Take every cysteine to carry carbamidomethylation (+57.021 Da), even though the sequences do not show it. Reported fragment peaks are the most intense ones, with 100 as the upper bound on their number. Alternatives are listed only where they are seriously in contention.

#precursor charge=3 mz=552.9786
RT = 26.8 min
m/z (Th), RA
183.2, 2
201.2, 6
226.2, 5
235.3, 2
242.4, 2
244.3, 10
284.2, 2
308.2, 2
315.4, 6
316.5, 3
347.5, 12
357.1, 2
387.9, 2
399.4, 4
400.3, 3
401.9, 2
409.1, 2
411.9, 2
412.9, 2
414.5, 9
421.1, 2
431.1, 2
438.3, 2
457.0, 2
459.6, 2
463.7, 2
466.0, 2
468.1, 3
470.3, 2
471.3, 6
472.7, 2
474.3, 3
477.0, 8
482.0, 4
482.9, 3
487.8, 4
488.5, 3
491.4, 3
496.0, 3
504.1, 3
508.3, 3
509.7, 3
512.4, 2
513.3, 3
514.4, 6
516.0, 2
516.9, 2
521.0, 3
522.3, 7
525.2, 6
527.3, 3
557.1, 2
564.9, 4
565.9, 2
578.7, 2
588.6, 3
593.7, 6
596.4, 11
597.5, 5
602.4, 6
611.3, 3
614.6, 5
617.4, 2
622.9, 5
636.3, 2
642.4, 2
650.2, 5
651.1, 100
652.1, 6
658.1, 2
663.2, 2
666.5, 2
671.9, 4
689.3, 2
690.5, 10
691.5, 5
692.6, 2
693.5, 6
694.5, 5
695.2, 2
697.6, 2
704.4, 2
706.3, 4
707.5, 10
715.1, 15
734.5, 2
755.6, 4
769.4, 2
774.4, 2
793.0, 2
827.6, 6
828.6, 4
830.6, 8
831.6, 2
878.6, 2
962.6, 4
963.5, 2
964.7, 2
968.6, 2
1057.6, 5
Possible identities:
* DIKPAAPHHYLVAPK (confidence 99%)
Elemental formula: C78H121N21O19
Calculated mass: 1655.9148 Da
Precursor mass error: -0.5 ppm
Bond coverage: 8 of 14
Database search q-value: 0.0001
Organism: Sus scrofa
Neutral mass: 1655.914 Da
Residues the ladder does not order: D1-I2, P4-A6, Y10-V12, P14-K15
Assigned peaks: {"244.3": "y2", "315.4": "y3", "690.5": "y6", "827.6": "y7", "651.1": "y12(2+)", "715.1": "y13(2+)", "596.4": "b6", "693.5": "b7", "347.5": "b7(2+)", "830.6": "b8", "707.5": "b13(2+)", "414.5": "y4 or y7(2+)", "597.5": "b6 13C", "691.5": "y6 13C", "828.6": "y7 13C", "831.6": "b8 13C"}

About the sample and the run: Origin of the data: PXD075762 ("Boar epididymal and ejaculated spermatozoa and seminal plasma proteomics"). Sampled organism(s): Sus scrofa domesticus. The study characterises the proteomes of boar epididymal spermatozoa, ejaculated spermatozoa and seminal plasma to identify seminal plasma proteins bound to ejaculated sperm. Pooled samples from several boars were separated by SDS-PAGE into 20 gel bands each, and each band was analysed by nanoLC-MS/MS, in technical triplicate for the sperm samples. Sample details: strain: Pietrain; material: epididymal spermatozoa; health: mature fertile; fraction: gel band 14; extract: SDS extraction, SDS-PAGE in-gel tryptic digest. Digested with trypsin. How were the spectra acquired? On LTQ Orbitrap Velos, using CID. Fragment masses are of low resolution, good to about 0.5 m/z.